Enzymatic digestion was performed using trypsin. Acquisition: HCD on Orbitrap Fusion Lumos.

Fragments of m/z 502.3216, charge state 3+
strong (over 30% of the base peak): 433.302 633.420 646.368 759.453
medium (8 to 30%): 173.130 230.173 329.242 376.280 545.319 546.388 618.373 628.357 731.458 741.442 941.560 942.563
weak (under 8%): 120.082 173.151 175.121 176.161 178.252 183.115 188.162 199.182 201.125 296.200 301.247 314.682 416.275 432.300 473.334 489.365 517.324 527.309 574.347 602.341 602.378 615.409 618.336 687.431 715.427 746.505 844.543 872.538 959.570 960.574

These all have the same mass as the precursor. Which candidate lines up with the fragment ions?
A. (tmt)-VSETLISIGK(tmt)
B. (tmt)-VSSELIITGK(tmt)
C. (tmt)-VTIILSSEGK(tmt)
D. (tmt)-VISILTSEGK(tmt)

A fits best. The counts of b and y ions that match are 12 for A, 4 for B, 3 for C and 3 for D.

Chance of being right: 99%
Peaks accounted for: 173.130 [internal-IS-CO], 183.115 [internal-IS-H2O], 201.125 [internal-IS], 230.173 [cleaved tag], 301.247 [a1], 329.242 [b1], 376.280 [y1], 416.275 [b2], 433.302 [y2], 517.324 [a3], 527.309 [b3-H2O], 545.319 [b3], 546.388 [y3], 615.409 [y4-H2O], 618.373 [a4], 628.357 [b4-H2O], 633.420 [y4], 646.368 [b4], 731.458 [a5], 741.442 [b5-H2O], 746.505 [y5], 759.453 [b5], 844.543 [a6], 872.538 [b6], 941.560 [b7-H2O], 942.563 [b7-H2O M+1], 959.570 [b7], 960.574 [b7 M+1]